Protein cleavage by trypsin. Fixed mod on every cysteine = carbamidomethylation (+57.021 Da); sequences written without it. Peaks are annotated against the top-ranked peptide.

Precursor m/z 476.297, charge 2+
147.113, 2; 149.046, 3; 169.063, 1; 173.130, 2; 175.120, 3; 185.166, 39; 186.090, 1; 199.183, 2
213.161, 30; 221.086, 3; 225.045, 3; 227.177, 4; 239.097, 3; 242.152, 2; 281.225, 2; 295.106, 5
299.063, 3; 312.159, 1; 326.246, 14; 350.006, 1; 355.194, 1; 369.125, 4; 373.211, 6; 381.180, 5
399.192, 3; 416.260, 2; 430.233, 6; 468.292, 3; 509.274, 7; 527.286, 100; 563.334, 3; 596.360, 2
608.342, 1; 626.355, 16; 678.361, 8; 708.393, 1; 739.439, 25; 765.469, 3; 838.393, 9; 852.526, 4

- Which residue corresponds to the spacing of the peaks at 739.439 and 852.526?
  Measured gap 113.087 versus residue mass 113.084: a match to leucine or isoleucine (L/I).

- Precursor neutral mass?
  950.579 Da, calculated as (m/z − 1.00728) × 2.

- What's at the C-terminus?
  Lysine [K].

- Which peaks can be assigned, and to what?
  147.113 (y1 +K), 373.211 (y3 +PE), 430.233 (y4 +G), 527.286 (y5 +P), 626.355 (y6 +V), 739.439 (y7 +L), 852.526 (y8 +L), 213.161 (b2 +VL), 326.246 (b3 +L), 509.274 (y5-H2O), 608.342 (y6-H2O), 185.166 (a2), 199.183 (internal LL-CO), 227.177 (internal LL), 381.180 (internal PGPE)

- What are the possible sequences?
  VLLVPGPEK
Posterior probability: 99%